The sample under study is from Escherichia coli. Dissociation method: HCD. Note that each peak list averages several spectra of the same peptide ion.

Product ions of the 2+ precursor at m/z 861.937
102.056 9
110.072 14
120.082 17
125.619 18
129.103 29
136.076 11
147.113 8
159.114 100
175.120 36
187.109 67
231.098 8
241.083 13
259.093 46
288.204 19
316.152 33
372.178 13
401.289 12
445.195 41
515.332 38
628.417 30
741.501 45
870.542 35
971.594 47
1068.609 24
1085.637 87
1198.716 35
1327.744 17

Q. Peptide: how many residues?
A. The peptide has 14 residues.

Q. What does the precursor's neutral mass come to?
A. A neutral mass of 1721.859 Da follows from (m/z − 1.00728) × 2.

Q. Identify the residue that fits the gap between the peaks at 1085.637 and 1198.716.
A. Gap 113.079: leucine or isoleucine (L/I), residue mass 113.084.

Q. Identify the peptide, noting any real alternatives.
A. SVEE[Phospho]LNTELLNLLR, probability 99%

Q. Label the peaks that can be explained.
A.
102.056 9 imm E
110.072 14 unassigned
120.082 17 unassigned
125.619 18 unassigned
129.103 29 unassigned
136.076 11 unassigned
147.113 8 unassigned
159.114 100 a2
175.120 36 y1
187.109 67 b2
231.098 8 TE internal
241.083 13 unassigned
259.093 46 unassigned
288.204 19 y2
316.152 33 b3
372.178 13 unassigned
401.289 12 y3
445.195 41 unassigned
515.332 38 y4
628.417 30 y5
741.501 45 y6
870.542 35 y7
971.594 47 y8
1068.609 24 y9-NH3
1085.637 87 y9
1198.716 35 y10
1327.744 17 unassigned

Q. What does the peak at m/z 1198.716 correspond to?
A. The signal at m/z 1198.716 corresponds to y10, namely the last 10 residues (LNTELLNLLR), charge 1+.

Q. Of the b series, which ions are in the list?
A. b2 and b3.

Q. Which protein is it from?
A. Large ribosomal subunit protein uL29 (rpmC, P0A7M6), residues 10 to 23.

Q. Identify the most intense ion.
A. m/z 159.114 is identified as a2, representing the first 2 residues (SV), charge 1+, minus CO.